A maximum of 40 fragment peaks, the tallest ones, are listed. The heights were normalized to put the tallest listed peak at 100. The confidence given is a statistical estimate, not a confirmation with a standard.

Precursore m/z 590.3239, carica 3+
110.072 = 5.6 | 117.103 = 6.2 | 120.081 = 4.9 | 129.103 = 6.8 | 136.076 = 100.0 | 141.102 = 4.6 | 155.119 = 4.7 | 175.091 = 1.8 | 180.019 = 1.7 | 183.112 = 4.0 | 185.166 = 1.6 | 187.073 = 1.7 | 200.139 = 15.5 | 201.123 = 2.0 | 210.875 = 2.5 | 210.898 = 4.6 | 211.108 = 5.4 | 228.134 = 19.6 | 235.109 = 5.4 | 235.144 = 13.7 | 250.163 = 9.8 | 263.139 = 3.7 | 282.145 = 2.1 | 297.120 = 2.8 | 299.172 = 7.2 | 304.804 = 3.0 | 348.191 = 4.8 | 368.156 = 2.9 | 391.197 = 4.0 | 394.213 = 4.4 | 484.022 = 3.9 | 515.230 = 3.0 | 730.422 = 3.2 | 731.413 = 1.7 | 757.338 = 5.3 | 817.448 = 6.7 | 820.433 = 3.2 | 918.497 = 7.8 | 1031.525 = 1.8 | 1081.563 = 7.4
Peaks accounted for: y1-H2O 129.103; immonium Y 136.076; a2 200.139; b2-NH3 211.108; b2 228.134; internal AY 235.109; b3-NH3 282.145; b3 299.172; internal LAY 348.191; y7 730.422; y8 817.448; y9 918.497; y10 1081.563
First choice: NLAYIIYTSGTTGR(me)PK, 35%

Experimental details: The sample was taken from Bacillus subtilis subsp. subtilis str. 168. Recorded for this sample: strain: 168. The proteins underwent trypsin digestion. Run on Q Exactive.